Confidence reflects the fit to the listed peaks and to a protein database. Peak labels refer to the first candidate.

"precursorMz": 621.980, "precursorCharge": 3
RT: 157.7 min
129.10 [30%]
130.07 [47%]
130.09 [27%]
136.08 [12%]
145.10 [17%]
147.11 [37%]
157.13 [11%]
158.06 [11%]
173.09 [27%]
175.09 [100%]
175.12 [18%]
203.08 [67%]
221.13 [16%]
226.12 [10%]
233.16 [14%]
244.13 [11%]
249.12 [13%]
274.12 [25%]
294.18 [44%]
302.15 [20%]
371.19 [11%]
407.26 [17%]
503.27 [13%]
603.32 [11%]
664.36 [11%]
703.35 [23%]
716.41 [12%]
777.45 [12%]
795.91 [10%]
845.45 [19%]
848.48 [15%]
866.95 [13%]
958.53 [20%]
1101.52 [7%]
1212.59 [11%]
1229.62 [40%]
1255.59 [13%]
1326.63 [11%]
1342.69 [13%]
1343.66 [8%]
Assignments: none
Top hit: unidentified
Neutral mass: 1862.918 Da

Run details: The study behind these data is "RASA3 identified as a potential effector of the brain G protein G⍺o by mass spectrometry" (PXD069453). The sample is from Mus musculus. Experimental condition: material: whole brain lysate immunoprecipitate; treatment: anti-Gαo IP, GDP; dose: 100 µM nucleotide; extract: gel plug in-gel tryptic digest. Cleavage enzyme: trypsin. These spectra were measured on Q Exactive Plus.